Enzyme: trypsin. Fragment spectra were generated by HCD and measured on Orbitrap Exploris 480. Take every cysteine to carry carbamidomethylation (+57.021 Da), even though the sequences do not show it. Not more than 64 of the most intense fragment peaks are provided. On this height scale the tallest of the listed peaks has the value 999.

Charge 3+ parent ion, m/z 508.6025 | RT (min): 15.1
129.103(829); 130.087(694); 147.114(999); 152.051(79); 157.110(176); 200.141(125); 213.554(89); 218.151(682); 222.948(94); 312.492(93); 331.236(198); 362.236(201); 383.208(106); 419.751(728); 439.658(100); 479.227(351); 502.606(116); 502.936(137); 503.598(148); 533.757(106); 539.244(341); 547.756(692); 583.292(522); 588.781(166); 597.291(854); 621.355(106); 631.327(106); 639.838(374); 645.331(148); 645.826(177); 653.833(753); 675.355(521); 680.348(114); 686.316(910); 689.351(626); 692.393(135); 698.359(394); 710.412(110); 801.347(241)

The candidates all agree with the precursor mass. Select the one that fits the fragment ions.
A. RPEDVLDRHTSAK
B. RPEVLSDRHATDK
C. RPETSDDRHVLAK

C. Ion types: b and y; matched: 6 for A, 3 for B and 13 for C.

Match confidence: 99%
Annotated peaks: 147.114: y1, 686.316: b6, 597.291: b10++, 129.103: y1-H2O, 653.833: b11++, 419.751: y7++, 130.087: y1-NH3, 547.756: b9++, 218.151: y2, 689.351: b12++, 675.355: y12-H2O++, 479.227: b8++, 539.244: b9-NH3++, 801.347: b7, 362.236: y6++, 331.236: y3, 588.781: b10-NH3++, 502.936: p-H2O+++ 13C, 200.141: y2-H2O, 502.606: p-H2O+++, 680.348: b12-H2O++, 383.208: b3